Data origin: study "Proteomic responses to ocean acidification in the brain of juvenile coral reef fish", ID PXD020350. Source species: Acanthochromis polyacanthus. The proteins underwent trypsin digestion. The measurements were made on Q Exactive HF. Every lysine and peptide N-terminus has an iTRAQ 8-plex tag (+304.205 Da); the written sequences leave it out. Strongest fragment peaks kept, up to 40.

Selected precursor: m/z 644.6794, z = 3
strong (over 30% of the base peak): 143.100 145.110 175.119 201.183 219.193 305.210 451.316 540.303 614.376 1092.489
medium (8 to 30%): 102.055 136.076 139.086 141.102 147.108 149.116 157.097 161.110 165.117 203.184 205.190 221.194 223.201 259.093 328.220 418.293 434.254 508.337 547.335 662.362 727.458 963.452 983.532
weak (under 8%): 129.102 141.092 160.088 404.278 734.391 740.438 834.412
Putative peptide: EIDDGEEIIYK (confidence 90%)
Modifications: only the fixed ones; Theoretical neutral mass: 1931.0349 Da; Precursor mass error: -9.6 ppm; Intensity explained: 33%; Cleavages seen: 9 of 10; From protein: Lamin B2 (A0A3Q1FU67); Species: Acanthochromis polyacanthus; Precursor neutral mass: 1931.016 Da; Order not shown by the fragments: D4-G5
Peak annotations: 451.316 y1, 614.376 y2, 1092.489 b7, 305.210 tag ion, 434.254 b1, 136.076 Imm-Y, 102.055 Imm-E, 963.452 b6, 547.335 b2, 727.458 y3, 662.362 b3, 834.412 b5